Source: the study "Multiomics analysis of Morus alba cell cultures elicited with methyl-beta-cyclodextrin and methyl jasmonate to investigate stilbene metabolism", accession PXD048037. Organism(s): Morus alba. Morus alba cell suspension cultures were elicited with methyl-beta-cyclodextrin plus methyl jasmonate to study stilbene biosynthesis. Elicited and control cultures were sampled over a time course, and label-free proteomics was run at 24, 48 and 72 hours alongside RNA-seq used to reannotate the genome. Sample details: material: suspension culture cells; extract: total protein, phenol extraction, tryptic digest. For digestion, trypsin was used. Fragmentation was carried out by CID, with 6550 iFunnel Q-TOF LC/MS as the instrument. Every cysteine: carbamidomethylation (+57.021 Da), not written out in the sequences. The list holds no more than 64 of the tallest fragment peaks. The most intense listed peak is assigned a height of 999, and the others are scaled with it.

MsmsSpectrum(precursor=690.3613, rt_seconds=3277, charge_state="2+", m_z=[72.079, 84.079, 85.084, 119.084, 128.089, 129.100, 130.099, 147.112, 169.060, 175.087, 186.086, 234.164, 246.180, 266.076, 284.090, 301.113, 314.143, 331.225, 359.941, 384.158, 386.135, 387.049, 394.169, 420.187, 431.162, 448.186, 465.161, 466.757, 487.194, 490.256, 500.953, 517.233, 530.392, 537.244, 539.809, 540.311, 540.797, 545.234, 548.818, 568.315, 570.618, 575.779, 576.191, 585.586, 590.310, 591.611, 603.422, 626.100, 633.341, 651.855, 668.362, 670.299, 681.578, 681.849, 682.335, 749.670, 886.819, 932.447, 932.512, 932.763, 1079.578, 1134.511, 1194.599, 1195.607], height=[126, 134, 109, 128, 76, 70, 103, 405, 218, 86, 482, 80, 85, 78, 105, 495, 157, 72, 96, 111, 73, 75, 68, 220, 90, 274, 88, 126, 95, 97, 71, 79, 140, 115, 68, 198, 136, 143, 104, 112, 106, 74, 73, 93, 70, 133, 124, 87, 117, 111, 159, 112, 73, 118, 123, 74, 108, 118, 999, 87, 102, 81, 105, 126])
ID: GQDFPAQNYIVK
Confidence in the match: 90%
Other possibilities: none found
Calculated monoisotopic mass: 1378.6881 Da; Matched intensity: 52%; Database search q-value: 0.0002; Protein match: Formate dehydrogenase, mitochondrial (L484_008428, W9SX88); Location: 363-374
Ions assigned: 932.51 = y8; 301.11 = b3; 186.09 = b2; 147.11 = y1; 448.19 = b4; 420.19 = a4; 169.06 = b2-NH3; 314.14 = int. AQN; 545.23 = b5; 84.08 = immonium K-NH3; 72.08 = immonium V; 1195.61 = y10+i; 466.76 = y8(2+); 681.85 = prec-NH3(2+); 284.09 = b3-NH3; 1194.60 = y10; 1079.58 = y9; 431.16 = b4-NH3; 246.18 = y2; 1134.51 = b10; 129.10 = y1-H2O